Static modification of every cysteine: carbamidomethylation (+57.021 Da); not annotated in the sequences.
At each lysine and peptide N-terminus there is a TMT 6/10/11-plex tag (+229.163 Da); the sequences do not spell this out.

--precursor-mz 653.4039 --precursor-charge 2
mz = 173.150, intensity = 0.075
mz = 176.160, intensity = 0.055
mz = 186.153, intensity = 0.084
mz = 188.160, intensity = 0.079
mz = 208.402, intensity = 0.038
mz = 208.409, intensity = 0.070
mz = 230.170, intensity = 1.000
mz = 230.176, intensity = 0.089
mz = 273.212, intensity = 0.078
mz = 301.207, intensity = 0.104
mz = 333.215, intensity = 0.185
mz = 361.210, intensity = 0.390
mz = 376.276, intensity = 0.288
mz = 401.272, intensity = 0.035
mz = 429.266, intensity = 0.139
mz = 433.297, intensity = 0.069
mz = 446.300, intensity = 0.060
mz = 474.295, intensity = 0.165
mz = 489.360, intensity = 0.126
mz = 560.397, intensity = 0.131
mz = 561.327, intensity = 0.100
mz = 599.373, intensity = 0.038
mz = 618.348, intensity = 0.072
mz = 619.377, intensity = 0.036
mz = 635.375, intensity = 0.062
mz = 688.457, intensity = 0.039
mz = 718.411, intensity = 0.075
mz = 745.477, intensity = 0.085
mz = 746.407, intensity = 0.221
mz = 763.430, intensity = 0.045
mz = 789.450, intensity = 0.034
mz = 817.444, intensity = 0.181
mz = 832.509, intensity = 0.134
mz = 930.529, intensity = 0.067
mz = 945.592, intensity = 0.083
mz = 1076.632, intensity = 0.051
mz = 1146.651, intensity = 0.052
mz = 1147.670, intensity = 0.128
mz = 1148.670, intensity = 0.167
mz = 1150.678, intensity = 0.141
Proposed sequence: MLSGQALK (prob. 0.99)
PTMs: only the fixed ones
Molecular formula: C52[13C]8H106N12[15N]2O15S
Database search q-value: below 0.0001
Source protein: ATP-dependent translocase ABCB1 (ABCB1, P08183)
Position in protein: 878-885
Protein's organism: Homo sapiens
Neutral mass: 1304.793 Da
Labelled peaks:
mz = 173.150, intensity = 0.075, id = ?
mz = 176.160, intensity = 0.055, id = ?
mz = 186.153, intensity = 0.084, id = ?
mz = 188.160, intensity = 0.079, id = ?
mz = 208.402, intensity = 0.038, id = ?
mz = 208.409, intensity = 0.070, id = ?
mz = 230.170, intensity = 1.000, id = whole tag
mz = 230.176, intensity = 0.089, id = ?
mz = 273.212, intensity = 0.078, id = ?
mz = 301.207, intensity = 0.104, id = ?
mz = 333.215, intensity = 0.185, id = a1
mz = 361.210, intensity = 0.390, id = b1
mz = 376.276, intensity = 0.288, id = y1
mz = 401.272, intensity = 0.035, id = ?
mz = 429.266, intensity = 0.139, id = ?
mz = 433.297, intensity = 0.069, id = ?
mz = 446.300, intensity = 0.060, id = a2
mz = 474.295, intensity = 0.165, id = b2
mz = 489.360, intensity = 0.126, id = y2
mz = 560.397, intensity = 0.131, id = y3
mz = 561.327, intensity = 0.100, id = b3
mz = 599.373, intensity = 0.038, id = ?
mz = 618.348, intensity = 0.072, id = b4
mz = 619.377, intensity = 0.036, id = ?
mz = 635.375, intensity = 0.062, id = ?
mz = 688.457, intensity = 0.039, id = y4
mz = 718.411, intensity = 0.075, id = a5
mz = 745.477, intensity = 0.085, id = y5
mz = 746.407, intensity = 0.221, id = b5
mz = 763.430, intensity = 0.045, id = ?
mz = 789.450, intensity = 0.034, id = a6
mz = 817.444, intensity = 0.181, id = b6
mz = 832.509, intensity = 0.134, id = y6
mz = 930.529, intensity = 0.067, id = b7
mz = 945.592, intensity = 0.083, id = y7
mz = 1076.632, intensity = 0.051, id = ?
mz = 1146.651, intensity = 0.052, id = ?
mz = 1147.670, intensity = 0.128, id = ?
mz = 1148.670, intensity = 0.167, id = ?
mz = 1150.678, intensity = 0.141, id = ?

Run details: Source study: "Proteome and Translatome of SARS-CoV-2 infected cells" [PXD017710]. The analysed material came from Homo sapiens. Sample details: run type: fraction series; material: cells; fraction: 7. Proteolytic enzyme: trypsin. Mass spectrometer Q Exactive HF, fragmentation HCD.